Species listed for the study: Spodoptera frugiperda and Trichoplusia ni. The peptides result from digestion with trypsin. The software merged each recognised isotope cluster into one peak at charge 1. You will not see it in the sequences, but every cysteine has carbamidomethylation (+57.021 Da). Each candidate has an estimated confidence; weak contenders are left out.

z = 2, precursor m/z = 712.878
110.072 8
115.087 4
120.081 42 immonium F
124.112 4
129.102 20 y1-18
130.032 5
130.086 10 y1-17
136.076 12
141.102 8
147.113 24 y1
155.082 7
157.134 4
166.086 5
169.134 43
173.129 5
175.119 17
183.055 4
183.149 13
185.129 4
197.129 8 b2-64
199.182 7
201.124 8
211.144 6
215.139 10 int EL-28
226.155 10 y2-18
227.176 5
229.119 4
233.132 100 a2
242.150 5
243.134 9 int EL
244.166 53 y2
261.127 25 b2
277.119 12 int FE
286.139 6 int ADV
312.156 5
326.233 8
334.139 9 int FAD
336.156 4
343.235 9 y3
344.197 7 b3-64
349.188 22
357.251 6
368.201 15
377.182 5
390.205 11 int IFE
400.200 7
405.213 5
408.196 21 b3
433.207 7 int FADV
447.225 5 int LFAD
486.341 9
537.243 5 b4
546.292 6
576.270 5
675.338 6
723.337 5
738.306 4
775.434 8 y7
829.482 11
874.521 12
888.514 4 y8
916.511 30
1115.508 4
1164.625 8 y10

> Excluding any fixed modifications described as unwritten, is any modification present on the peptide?
Yes, modified as follows: oxidation on M1.

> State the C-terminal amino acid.
That is lysine (K).

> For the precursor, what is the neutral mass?
1423.741 Da, calculated as (m/z − 1.00728) × 2.

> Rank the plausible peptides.
#1 M(ox)IFELFADVVPK | 0.99